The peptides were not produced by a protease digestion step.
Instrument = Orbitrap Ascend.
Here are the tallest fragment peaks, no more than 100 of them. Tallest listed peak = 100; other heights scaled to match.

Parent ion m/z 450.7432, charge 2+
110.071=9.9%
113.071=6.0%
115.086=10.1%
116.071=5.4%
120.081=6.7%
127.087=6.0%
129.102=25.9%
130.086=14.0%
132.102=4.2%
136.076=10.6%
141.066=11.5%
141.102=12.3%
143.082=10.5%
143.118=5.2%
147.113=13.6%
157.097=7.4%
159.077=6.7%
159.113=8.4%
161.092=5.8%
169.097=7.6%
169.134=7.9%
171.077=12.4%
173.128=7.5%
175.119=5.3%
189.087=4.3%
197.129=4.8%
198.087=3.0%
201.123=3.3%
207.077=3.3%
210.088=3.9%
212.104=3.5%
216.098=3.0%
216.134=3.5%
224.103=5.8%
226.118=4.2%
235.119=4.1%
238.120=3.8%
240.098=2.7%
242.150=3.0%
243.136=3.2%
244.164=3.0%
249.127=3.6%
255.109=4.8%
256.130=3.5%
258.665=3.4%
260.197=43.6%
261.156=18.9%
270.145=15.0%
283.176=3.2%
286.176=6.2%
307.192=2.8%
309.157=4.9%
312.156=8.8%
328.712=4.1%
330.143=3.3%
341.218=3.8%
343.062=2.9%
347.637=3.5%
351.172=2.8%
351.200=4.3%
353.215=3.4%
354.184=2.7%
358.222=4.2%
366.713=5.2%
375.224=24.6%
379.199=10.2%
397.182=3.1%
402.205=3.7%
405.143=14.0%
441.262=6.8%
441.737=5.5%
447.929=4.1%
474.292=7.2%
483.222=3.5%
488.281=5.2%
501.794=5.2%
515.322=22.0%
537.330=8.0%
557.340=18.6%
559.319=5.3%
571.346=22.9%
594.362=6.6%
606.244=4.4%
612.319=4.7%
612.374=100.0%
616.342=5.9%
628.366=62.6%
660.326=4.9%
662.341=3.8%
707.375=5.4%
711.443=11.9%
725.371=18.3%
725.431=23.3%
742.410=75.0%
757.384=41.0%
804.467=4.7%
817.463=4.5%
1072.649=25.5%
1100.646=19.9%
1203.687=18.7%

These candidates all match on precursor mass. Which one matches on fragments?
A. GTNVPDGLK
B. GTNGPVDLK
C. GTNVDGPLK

B
Match counts for b and y ions: 5 for A, 10 for B and 5 for C.

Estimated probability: 0.99
Explained peaks: y1-H2O (129.102), y1-NH3 (130.086), b2-H2O (141.066), y1 (147.113), b2 (159.077), b3-H2O (255.109), y2 (260.197), y5++ (286.176), int(PVD) (312.156), b4 (330.143), y3 (375.224), precursor-H2O++ (441.737), y4 (474.292), y5 (571.346), y6 (628.366), y7 (742.410)